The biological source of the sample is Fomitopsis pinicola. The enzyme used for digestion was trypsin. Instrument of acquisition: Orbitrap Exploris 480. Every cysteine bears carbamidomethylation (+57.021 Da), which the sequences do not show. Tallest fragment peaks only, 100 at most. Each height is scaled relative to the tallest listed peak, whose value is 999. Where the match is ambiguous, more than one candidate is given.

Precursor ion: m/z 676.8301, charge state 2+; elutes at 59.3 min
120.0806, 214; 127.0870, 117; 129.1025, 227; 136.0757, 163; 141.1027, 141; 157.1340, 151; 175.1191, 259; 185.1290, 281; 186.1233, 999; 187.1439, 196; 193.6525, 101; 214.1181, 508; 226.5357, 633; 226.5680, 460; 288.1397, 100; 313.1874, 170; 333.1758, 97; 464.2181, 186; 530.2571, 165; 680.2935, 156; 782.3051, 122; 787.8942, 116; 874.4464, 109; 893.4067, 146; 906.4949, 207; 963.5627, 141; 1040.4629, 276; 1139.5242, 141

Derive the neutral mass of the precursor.
The neutral mass is 1351.646 Da, from (m/z − 1.00728) × 2.

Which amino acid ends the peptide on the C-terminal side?
Lysine, written K.

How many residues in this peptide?
12 residues long.

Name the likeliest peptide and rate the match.
1. NVVFNVSEMEGK (confident)

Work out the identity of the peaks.
imm F (120.0806) | y1-H2O (129.1025) | a2 (186.1233) | b2 (214.1181) | b3 (313.1874) | y3 (333.1758) | y4 (464.2181) | y6 (680.2935) | y8 (893.4067) | y9 (1040.4629) | y10 (1139.5242)

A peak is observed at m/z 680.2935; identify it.
The signal at m/z 680.2935 is annotated y6: the last 6 residues (SEMEGK), charge 1+.

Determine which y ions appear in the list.
y3, y4, y6, y8, y9 and y10.

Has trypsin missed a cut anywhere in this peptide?
Count: 0.

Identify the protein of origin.
ENTH domain-containing protein (FOMPIDRAFT_1123041, S8EAI7, Fomitopsis schrenkii), residues 28 to 39.